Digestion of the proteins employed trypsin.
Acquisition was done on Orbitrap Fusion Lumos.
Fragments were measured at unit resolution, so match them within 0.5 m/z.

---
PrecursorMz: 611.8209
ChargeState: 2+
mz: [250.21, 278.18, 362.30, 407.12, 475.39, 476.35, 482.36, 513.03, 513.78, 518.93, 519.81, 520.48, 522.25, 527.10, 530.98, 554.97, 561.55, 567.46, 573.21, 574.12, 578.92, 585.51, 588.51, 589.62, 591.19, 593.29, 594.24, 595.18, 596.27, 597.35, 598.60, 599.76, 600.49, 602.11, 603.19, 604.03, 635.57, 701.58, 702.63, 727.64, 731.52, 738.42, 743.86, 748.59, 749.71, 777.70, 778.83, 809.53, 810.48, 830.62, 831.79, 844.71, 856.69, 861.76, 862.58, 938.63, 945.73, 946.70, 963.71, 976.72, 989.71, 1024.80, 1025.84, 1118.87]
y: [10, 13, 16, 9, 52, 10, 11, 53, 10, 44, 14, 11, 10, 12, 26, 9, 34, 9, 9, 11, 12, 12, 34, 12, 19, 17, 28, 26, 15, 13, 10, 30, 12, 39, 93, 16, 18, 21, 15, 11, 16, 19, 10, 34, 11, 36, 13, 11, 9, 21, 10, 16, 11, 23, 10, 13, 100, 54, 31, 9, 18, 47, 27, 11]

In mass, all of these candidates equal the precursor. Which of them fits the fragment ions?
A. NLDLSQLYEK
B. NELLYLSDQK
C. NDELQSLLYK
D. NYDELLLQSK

D fits best.

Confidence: 0.99
What each peak is:
945.73: y8
603.19: precursor-18(2+)
946.70: y8 M+1
475.39: y4
588.51: y5
748.59: b6
861.76: b7
701.58: y6
830.62: y7
989.71: b8
635.57: b5
731.52: b6-17
362.30: y3
278.18: b2
589.62: y5 M+1
749.71: b6 M+1
250.21: a2
862.58: b7 M+1
831.79: y7 M+1
522.25: b4
476.35: y4 M+1
554.97: y9(2+)